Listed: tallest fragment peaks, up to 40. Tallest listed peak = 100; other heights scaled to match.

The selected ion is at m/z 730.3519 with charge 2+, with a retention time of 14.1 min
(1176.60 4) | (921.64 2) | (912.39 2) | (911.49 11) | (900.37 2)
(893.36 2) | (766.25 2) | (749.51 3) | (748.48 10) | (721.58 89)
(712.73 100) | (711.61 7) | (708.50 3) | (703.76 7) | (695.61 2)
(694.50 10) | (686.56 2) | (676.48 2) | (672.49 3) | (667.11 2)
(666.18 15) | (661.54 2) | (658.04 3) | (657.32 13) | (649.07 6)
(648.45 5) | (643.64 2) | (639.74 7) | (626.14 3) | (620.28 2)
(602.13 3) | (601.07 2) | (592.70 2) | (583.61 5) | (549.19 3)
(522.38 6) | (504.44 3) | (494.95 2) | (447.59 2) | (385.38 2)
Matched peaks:
y3 +THK: 385.38
y4 +H: 522.38
y6 +PE: 748.48
y7 +Y: 911.49
y11++: 666.18
b10: 1176.60
y4-H2O: 504.44
b6-H2O: 694.50
parent-H2O++: 721.58
b6-H2O isotope: 695.61
y6 isotope: 749.51
y7 isotope: 912.39
Sequence: EFSGKYPEHTHK
Reliability: 0.99
Modified residues: none
Calculated mass: 1458.6892 Da
Error: +0.0 ppm
Backbone bonds with an ion: 6 of 11
Residues whose order the peaks leave open: F2-K5, P7-E8, H11-K12

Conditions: Species sampled: Magallana gigas. Proteolysis: trypsin. MS/MS fragmentation: CID. Low-resolution MS/MS; allow 0.5 m/z on fragment masses.